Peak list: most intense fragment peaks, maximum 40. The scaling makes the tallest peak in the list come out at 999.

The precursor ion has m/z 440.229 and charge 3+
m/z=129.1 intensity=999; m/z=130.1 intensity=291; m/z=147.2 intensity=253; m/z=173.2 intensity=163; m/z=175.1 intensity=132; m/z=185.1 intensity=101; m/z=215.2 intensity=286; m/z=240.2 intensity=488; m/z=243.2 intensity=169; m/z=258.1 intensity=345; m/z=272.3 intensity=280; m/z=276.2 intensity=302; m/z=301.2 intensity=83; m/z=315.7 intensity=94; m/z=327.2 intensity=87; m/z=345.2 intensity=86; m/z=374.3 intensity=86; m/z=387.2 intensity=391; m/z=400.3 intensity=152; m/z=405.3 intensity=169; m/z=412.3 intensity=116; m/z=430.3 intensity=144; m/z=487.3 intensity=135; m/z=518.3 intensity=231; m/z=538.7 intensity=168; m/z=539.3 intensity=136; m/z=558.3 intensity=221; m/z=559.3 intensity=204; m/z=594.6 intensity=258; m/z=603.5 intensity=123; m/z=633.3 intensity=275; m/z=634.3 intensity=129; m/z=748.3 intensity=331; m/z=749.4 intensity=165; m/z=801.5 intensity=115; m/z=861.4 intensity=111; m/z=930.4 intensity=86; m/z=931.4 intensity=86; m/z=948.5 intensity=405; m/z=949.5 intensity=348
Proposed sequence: LEKSIDDLEEK
How sure: confident
Could also be: none
Monoisotopic mass: 1317.6664 Da
Backbone bonds with an ion: 10 of 10
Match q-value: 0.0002
Observed mass: 1317.665 Da
Residues whose order the peaks leave open: none
Fragment assignments:
y1: 147.2
y2: 276.2
y3: 405.3
y4: 518.3
y5: 633.3
y6: 748.3
y7: 861.4
y8: 948.5
y9++: 538.7
y10++: 603.5
b2: 243.2
b7: 801.5
y1-H2O: 129.1
y2-H2O: 258.1
y3-H2O: 387.2
y8-H2O: 930.4
a2: 215.2
a4: 430.3
y5 M+1: 634.3
y6 M+1: 749.4

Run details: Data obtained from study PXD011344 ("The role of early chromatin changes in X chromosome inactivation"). Species sampled: Mus musculus. Sample conditions: strain: TX1072 female embryonic stem cell line or derived clone; material: embryonic stem cell nuclear extract; extract: anti-FLAG immunoprecipitation, on-bead digest. Proteins were proteolysed with trypsin. Precursors were fragmented using HCD; instrument: Orbitrap Fusion. Fragment m/z values are accurate only to about 0.5.